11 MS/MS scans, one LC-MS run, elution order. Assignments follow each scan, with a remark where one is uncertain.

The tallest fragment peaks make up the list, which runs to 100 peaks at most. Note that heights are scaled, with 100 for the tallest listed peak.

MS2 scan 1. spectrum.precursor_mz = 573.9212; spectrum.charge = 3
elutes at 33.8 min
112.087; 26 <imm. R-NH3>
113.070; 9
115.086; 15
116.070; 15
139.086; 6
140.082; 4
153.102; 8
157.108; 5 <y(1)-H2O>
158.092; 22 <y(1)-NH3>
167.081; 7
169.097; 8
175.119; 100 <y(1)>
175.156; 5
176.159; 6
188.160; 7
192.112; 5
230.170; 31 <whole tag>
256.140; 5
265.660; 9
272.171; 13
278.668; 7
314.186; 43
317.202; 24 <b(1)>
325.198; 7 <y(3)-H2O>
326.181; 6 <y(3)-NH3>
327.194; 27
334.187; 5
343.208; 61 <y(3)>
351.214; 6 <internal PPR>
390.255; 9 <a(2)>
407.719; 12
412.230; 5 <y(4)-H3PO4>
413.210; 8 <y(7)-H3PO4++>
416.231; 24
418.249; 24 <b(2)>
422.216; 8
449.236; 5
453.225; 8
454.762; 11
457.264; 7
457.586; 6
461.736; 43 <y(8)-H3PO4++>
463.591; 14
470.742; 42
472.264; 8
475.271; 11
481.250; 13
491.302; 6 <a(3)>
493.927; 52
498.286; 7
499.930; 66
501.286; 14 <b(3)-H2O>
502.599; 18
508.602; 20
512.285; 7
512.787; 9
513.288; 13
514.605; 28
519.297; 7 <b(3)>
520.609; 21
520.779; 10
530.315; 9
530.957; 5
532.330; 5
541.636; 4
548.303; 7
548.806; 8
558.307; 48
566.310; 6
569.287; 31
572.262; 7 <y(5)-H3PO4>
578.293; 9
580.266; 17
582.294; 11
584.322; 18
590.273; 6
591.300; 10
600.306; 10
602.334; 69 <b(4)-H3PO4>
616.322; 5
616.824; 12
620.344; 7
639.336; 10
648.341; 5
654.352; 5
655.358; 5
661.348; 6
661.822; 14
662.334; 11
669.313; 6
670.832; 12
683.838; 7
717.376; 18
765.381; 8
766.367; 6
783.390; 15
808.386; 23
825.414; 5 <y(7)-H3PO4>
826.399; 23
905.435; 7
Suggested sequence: [+229.1629]-STTT[+79.9663]PPRC[+57.0215]S[+79.9663]PAR
Assignment confidence: 0.95
Runners-up: none close
Precursor mass error: +0.1 ppm
Intensity explained: 32%
Cleavages seen: 5 of 11
Neutral mass: 1718.742 Da
Order not shown by the fragments: T4-S9, P10-A11

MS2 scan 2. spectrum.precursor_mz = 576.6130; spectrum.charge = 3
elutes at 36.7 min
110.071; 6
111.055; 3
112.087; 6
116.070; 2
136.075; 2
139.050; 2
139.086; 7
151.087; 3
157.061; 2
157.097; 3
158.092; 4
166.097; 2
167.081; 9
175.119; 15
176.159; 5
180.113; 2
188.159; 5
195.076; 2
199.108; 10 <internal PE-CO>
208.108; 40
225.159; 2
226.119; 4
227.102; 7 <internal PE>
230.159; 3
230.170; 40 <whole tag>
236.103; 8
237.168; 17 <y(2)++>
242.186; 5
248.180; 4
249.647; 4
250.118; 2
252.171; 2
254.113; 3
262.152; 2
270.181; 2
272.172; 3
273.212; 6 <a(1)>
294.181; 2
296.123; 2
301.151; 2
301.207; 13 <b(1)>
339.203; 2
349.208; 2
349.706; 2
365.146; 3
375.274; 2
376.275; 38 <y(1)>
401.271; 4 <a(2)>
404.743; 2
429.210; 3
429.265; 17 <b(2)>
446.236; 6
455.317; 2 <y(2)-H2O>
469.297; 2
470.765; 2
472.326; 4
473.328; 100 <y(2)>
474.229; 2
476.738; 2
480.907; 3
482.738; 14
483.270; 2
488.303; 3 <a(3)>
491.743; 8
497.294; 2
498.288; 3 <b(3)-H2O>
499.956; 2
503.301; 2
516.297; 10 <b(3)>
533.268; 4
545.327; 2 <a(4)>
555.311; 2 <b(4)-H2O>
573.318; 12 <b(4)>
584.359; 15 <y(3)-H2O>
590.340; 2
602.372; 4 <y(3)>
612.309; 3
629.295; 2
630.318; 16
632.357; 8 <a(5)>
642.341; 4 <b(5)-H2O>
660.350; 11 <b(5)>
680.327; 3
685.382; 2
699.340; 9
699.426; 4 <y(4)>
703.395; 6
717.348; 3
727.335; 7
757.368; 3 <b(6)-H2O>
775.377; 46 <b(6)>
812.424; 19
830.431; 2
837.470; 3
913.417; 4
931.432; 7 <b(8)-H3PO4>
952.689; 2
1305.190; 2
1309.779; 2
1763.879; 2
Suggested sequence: [+229.1629]-AQSGSDSS[+79.9663]PEPK[+229.1629]
Assignment confidence: 0.85
Runners-up: [+229.1629]-AQSGSDS[+79.9663]SPEPK[+229.1629] [0.15]
The fragments leave the site open.
Precursor mass error: -0.5 ppm
Intensity explained: 54%
Cleavages seen: 10 of 11
Neutral mass: 1726.817 Da
Order not shown by the fragments: S7-S8

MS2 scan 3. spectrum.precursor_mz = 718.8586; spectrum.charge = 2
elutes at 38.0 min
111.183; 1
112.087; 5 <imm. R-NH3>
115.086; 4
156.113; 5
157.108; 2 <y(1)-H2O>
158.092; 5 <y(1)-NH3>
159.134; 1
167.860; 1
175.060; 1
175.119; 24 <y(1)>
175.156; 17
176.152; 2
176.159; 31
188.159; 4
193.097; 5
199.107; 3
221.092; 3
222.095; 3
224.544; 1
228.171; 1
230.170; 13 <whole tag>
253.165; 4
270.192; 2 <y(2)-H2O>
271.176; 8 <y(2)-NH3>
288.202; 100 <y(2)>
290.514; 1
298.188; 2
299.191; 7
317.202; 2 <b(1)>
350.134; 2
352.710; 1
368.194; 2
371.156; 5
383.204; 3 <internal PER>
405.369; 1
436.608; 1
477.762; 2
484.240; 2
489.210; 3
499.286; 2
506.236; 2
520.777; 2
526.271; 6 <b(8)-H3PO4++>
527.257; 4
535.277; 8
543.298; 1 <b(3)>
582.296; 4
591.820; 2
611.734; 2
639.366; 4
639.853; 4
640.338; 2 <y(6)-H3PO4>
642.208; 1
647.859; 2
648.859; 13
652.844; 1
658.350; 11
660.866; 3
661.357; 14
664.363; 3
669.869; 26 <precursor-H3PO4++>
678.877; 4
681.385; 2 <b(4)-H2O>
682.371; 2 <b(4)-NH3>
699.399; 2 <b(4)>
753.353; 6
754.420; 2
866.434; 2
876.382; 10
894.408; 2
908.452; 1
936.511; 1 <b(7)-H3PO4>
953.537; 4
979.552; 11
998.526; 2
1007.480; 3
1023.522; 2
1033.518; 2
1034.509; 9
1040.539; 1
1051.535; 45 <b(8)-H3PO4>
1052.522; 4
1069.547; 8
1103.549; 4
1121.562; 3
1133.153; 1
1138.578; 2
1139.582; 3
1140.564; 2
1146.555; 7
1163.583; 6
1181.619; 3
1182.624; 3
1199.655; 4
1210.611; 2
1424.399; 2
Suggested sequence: [+229.1629]-SPERPT[+79.9663]GDLR
Assignment confidence: 0.60
Runners-up: [+229.1629]-S[+79.9663]PERPTGDLR [0.40]
The fragments leave the site open.
Neutral mass: 1435.703 Da

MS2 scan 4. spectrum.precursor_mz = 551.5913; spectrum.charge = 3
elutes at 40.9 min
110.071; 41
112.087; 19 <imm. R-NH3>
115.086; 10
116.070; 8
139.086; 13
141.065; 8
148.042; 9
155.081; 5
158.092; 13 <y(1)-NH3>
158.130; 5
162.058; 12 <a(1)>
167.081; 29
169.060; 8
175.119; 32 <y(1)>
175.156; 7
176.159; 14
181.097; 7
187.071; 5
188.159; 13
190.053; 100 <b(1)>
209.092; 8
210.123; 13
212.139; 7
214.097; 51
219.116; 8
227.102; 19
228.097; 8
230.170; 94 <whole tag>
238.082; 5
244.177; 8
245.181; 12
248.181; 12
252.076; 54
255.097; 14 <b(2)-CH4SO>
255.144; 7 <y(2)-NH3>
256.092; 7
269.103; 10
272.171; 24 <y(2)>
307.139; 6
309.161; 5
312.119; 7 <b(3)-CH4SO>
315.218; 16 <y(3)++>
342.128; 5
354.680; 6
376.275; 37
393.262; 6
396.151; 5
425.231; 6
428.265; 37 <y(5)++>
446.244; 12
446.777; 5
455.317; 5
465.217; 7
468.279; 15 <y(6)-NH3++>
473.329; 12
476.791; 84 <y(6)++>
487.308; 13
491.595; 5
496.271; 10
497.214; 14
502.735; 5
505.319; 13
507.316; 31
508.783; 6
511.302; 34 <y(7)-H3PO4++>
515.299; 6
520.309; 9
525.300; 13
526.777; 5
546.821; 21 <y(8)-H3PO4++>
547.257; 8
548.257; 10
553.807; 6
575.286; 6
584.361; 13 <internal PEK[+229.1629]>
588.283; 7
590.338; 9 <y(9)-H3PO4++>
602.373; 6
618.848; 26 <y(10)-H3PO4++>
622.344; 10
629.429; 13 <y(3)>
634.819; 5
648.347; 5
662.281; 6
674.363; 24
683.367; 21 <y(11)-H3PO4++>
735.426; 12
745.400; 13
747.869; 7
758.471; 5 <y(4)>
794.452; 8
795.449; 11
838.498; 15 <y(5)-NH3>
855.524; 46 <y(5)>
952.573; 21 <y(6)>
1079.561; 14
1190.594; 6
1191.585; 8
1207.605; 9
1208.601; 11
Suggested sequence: [+42.0106]-M[+15.9949]EGSAS[+79.9663]PPEK[+229.1629]PR
Assignment confidence: 0.98
Runners-up: none close
Precursor mass error: +2.5 ppm
Intensity explained: 45%
Cleavages seen: 7 of 11
Neutral mass: 1651.752 Da
Order not shown by the fragments: E2-S6

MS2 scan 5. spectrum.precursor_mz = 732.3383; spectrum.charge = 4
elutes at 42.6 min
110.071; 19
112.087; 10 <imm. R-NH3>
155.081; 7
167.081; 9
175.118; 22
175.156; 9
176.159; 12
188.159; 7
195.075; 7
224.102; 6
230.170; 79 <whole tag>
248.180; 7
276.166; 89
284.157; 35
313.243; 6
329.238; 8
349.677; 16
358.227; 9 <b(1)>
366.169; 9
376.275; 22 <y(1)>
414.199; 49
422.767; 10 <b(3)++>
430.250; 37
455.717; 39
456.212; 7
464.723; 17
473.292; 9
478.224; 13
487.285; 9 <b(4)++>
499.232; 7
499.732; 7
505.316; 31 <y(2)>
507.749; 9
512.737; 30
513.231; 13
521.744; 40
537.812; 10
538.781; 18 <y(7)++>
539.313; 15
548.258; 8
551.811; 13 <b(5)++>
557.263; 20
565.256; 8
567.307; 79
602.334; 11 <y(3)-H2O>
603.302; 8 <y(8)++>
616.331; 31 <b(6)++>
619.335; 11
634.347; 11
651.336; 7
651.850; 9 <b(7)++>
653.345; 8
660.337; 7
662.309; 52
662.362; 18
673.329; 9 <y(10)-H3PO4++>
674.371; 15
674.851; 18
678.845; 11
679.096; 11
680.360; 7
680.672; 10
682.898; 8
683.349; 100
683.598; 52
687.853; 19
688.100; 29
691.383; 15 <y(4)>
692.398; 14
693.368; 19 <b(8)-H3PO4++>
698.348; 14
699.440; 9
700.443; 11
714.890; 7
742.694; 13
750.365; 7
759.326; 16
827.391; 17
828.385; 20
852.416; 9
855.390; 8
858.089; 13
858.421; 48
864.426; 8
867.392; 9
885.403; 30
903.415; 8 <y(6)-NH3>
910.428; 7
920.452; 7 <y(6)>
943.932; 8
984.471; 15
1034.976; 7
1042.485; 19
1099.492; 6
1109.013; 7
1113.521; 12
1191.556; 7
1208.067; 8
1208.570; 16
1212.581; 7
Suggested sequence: [+229.1629]-QK[+229.1629]EEEEAT[+79.9663]AS[+79.9663]ERNDADEK[+229.1629]
Assignment confidence: 0.90
Runners-up: none close
Precursor mass error: -0.3 ppm
Intensity explained: 18%
Cleavages seen: 12 of 17
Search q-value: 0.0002
Neutral mass: 2925.324 Da
Order not shown by the fragments: K2-E3, T8-S10, N13-D14, A15-D16

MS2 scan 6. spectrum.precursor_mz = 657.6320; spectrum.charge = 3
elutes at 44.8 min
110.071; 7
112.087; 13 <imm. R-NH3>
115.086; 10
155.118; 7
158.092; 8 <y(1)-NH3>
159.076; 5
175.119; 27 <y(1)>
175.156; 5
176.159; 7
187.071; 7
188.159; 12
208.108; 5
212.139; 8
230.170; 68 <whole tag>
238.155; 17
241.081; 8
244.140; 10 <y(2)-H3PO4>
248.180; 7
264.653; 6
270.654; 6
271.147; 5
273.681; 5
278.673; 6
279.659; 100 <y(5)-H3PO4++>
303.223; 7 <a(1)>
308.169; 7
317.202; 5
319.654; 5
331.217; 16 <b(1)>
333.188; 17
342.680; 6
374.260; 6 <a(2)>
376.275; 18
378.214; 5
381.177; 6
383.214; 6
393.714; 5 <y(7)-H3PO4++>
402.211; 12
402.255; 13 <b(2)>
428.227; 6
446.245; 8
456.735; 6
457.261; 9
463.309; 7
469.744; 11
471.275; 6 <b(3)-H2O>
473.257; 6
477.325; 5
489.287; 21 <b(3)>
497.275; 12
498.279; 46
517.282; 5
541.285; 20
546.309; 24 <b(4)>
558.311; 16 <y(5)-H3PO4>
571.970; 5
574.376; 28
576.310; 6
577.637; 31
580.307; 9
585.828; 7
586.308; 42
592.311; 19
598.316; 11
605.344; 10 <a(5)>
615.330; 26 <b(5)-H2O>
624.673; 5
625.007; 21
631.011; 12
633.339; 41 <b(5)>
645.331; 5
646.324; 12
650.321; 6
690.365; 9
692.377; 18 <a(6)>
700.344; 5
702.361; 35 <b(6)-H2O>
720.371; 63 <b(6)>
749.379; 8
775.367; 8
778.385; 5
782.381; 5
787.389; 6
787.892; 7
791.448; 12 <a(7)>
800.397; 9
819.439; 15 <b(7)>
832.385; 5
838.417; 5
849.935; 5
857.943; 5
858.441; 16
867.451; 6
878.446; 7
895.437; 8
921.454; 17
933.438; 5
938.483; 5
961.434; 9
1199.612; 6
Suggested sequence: [+229.1629]-TASGSSVTS[+79.9663]LDGTRS[+79.9663]R
Assignment confidence: 0.60
Runners-up: [+229.1629]-TASGSSVT[+79.9663]SLDGTRS[+79.9663]R [0.20]; [+229.1629]-TASGSSVTS[+79.9663]LDGT[+79.9663]RSR [0.10]
The fragments leave the site open.
Neutral mass: 1969.874 Da

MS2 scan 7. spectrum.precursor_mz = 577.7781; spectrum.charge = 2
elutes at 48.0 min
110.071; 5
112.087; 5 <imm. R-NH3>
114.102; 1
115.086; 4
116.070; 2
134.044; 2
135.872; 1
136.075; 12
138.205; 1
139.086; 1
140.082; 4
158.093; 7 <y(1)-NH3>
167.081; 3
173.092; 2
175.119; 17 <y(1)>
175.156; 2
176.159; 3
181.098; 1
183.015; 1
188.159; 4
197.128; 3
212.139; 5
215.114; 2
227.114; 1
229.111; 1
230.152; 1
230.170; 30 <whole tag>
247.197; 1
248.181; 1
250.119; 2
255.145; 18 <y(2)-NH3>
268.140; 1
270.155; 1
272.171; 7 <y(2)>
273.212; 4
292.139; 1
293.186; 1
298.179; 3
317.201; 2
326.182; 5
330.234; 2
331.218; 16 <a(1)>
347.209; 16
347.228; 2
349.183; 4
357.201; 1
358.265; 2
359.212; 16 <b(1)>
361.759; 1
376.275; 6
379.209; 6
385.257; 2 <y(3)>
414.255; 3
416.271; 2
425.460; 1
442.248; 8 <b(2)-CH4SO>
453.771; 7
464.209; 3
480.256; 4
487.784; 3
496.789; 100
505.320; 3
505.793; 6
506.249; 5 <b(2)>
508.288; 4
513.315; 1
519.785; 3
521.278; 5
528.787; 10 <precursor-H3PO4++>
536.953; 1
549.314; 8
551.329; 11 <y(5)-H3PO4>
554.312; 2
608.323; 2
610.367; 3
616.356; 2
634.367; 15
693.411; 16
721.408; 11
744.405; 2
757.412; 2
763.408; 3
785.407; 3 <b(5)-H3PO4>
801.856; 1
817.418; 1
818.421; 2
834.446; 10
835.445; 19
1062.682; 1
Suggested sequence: [+229.1629]-EM[+15.9949]PS[+79.9663]LPR
Assignment confidence: 0.99
Runners-up: none close
Precursor mass error: +0.9 ppm
Intensity explained: 29%
Cleavages seen: 5 of 6
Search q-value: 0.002
Neutral mass: 1153.542 Da
Order not shown by the fragments: P3-S4

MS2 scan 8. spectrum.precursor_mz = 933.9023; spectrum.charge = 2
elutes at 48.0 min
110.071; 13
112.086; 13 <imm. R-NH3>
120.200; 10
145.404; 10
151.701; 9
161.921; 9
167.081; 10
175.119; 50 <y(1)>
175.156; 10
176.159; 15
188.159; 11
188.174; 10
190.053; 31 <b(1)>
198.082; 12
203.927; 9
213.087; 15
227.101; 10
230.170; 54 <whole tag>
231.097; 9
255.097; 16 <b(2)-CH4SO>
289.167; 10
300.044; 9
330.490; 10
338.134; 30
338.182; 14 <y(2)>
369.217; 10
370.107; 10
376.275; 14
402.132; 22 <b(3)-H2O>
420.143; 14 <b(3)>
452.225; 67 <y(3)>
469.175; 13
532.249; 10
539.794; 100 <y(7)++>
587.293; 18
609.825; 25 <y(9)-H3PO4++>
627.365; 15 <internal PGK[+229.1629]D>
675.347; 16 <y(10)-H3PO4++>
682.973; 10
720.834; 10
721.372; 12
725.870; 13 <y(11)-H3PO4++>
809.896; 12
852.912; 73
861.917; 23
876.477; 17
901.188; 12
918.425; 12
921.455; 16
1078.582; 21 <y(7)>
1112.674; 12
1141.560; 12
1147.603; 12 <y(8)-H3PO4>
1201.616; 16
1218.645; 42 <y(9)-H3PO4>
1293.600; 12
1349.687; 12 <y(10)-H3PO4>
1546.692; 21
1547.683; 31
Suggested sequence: [+42.0106]-M[+15.9949]ETMAS[+79.9663]PGK[+229.1629]DNYR
Assignment confidence: 0.99
Runners-up: none close
Precursor mass error: +0.5 ppm
Intensity explained: 47%
Cleavages seen: 6 of 12
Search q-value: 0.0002
Neutral mass: 1865.790 Da
Order not shown by the fragments: E2-T3, M4-S6, P7-D10

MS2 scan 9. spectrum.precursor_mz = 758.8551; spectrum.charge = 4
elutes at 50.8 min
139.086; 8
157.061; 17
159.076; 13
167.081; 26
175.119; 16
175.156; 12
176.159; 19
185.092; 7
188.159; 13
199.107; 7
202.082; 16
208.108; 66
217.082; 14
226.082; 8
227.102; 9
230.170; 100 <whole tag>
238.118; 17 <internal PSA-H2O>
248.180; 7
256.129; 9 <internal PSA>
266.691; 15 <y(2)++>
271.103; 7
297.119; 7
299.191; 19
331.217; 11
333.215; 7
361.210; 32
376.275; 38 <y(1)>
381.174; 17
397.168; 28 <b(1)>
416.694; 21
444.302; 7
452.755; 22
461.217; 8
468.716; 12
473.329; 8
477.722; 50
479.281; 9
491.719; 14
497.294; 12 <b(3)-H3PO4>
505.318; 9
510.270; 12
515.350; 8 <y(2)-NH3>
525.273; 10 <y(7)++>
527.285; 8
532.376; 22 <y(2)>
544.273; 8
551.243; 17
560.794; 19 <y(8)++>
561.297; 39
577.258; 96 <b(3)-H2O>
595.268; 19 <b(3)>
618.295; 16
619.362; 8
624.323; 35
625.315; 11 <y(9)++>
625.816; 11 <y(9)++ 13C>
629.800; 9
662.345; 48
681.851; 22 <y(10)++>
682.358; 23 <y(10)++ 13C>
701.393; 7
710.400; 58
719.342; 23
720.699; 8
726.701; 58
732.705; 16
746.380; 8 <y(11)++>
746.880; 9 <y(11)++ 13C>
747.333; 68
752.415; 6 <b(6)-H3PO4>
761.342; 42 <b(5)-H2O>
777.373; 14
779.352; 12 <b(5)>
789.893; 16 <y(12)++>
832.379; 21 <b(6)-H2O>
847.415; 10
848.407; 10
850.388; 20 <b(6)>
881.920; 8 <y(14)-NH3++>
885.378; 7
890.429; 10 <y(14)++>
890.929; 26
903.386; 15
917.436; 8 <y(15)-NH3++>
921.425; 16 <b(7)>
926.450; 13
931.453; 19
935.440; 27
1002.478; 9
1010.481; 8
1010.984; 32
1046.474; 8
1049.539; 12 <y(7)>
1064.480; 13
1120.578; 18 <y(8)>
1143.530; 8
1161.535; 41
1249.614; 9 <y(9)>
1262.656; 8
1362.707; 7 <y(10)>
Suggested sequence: [+229.1629]-S[+79.9663]PTPSAASSSASNSELEAGSEEDRK[+229.1629]
Assignment confidence: 0.98
Runners-up: none close
Precursor mass error: -3.7 ppm
Intensity explained: 36%
Cleavages seen: 14 of 24
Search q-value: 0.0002
Neutral mass: 3031.391 Da
Order not shown by the fragments: P2-T3, P4-S5, S8-A11, S12-N13, G19-D23

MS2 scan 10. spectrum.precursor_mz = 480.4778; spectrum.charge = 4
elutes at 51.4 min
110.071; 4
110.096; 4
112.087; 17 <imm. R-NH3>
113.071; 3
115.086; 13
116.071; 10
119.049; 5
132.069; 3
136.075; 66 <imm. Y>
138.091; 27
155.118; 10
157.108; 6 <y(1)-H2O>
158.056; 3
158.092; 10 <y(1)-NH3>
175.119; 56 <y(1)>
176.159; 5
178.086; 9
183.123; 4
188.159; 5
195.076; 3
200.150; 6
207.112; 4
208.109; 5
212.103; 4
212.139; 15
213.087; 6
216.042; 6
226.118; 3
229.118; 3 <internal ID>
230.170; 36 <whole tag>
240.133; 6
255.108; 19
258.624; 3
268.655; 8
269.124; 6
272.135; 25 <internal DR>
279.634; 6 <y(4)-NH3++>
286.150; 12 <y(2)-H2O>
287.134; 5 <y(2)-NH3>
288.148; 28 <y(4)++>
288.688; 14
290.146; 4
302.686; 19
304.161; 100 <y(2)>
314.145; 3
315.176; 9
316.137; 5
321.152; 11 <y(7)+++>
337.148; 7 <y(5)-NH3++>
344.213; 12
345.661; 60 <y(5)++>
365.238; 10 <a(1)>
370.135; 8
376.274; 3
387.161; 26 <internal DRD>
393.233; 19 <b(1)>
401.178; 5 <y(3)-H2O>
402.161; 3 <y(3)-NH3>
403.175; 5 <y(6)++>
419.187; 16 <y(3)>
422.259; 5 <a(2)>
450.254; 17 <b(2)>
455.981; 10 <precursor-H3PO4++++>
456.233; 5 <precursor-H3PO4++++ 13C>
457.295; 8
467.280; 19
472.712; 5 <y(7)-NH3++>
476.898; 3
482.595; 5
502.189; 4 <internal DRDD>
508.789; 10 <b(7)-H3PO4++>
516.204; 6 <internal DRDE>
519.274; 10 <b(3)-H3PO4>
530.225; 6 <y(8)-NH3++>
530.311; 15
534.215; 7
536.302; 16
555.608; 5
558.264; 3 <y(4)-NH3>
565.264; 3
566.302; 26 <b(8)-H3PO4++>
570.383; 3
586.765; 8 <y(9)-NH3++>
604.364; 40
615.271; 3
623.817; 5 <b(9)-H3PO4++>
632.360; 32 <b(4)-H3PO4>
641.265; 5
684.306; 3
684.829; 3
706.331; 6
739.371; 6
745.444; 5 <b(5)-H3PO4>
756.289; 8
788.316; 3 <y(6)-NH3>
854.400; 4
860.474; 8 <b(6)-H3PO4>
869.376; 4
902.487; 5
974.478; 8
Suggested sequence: [+229.1629]-YGS[+79.9663]IIDRDDRDER
Assignment confidence: 0.99
Runners-up: none close
Precursor mass error: +1.9 ppm
Intensity explained: 60%
Cleavages seen: 9 of 12
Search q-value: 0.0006
Neutral mass: 1917.882 Da
Order not shown by the fragments: S3-D6

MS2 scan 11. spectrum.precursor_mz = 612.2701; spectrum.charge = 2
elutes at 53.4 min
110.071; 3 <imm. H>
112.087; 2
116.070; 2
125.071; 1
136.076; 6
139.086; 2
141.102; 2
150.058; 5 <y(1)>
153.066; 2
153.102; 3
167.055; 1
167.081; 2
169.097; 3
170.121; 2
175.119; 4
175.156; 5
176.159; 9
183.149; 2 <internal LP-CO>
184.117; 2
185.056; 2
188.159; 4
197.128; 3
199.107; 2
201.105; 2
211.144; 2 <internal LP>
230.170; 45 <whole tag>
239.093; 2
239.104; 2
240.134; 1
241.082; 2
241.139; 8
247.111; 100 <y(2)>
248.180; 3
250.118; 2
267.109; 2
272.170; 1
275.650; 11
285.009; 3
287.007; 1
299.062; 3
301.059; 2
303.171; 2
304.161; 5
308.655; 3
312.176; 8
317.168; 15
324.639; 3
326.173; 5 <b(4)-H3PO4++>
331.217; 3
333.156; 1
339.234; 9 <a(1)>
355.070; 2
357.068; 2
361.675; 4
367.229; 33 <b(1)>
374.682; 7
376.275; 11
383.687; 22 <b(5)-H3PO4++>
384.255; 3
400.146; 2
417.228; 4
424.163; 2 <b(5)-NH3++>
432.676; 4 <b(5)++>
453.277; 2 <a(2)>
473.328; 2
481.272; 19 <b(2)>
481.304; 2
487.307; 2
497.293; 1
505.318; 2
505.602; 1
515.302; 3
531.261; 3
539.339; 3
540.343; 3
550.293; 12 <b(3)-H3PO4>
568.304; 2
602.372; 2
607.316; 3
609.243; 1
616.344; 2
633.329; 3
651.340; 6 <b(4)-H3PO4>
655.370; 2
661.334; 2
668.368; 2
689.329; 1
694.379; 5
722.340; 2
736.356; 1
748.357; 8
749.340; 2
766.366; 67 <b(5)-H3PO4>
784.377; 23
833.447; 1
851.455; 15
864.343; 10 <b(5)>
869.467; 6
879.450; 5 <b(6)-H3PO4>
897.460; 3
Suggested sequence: [+229.1629]-HNS[+79.9663]TDLPM
Assignment confidence: 0.65
Runners-up: [+229.1629]-HNST[+79.9663]DLPM [0.35]
The fragments leave the site open.
Neutral mass: 1222.526 Da

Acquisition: Sample origin: Homo sapiens. Sample conditions: material: biliary tract cancer cells; strain: KKU-100; time: 30 min; extract: Fe(III)-IMAC phosphopeptide enrichment. Enzyme used for proteolysis: trypsin. Instrument used: Q Exactive.